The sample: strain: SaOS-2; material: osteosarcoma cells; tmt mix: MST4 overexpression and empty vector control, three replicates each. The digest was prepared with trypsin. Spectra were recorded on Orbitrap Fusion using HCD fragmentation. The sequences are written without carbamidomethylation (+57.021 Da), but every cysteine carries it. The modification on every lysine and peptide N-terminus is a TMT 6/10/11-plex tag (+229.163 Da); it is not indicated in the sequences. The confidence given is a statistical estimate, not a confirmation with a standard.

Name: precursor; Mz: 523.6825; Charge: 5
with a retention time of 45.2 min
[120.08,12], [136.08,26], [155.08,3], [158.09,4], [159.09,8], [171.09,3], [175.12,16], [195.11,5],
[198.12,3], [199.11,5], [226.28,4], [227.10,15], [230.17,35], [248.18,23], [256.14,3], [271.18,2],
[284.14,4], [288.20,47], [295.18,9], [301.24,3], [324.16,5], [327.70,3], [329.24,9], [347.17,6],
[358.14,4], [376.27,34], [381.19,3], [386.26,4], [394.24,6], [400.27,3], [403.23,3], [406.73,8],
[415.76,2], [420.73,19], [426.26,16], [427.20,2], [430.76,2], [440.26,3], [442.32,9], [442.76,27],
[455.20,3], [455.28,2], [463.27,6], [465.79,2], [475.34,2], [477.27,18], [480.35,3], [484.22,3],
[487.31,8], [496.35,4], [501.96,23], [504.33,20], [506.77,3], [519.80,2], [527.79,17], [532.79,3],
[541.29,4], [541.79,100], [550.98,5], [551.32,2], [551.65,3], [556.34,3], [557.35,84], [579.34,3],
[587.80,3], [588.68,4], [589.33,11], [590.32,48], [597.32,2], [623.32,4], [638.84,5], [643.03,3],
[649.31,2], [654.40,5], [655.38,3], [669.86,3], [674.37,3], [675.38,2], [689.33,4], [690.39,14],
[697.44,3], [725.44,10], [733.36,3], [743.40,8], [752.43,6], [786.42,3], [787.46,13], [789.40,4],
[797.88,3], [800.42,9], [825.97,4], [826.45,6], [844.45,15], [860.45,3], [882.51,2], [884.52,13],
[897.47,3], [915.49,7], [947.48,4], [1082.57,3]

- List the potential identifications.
    GGRPNEIEPPPPEMPPWQK (99%)

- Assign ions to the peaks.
  541.79: b8 2+, 590.32: b9 2+, 230.17: cleaved tag, 376.27: y1, 442.76: y5 2+, 504.33: y2, 420.73: b6 2+, 477.27: b7 2+, 787.46: y4, 884.52: y5, 800.42: b13 2+, 159.09: immonium W, 487.31: y2-NH3, 394.24: y4 2+, 638.84: b10 2+, 324.16: internal-EPP, 358.14: internal-PEM, 532.79: b8-H2O 2+, 1082.57: b8, 381.19: internal-PPW, 455.20: internal-PPEM, 669.86: y9 2+

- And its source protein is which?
  Protein FAM98A (FAM98A, Q8NCA5), residues 306 to 324; it is shared, with other genes numbering 1.